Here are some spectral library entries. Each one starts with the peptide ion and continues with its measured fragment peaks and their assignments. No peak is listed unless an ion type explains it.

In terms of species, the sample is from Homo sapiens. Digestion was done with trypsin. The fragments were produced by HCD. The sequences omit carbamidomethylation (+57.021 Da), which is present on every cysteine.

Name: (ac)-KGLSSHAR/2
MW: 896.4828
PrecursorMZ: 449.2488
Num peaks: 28
143.118 12 a1
175.119 18 y1
200.139 11 a2
228.135 38 b2
246.157 12 y2
258.145 1 b5++
279.143 2 y5++
313.224 5 a3
335.685 5 y6++
341.220 26 b3
364.196 2 y7++
366.190 1 y3-NH3
383.216 12 y3
410.239 1 b4-H2O
428.250 1 b4
440.245 7 prec-H2O++
453.221 2 y4-NH3
470.249 24 y4
539.270 2 y5-H2O
540.256 4 y5-NH3
557.281 68 y5
652.348 5 b6
653.341 2 y6-NH3
670.365 44 y6
709.376 4 y7-H2O
710.367 7 y7-NH3
723.375 2 b7
727.386 100 y7
Confidence: high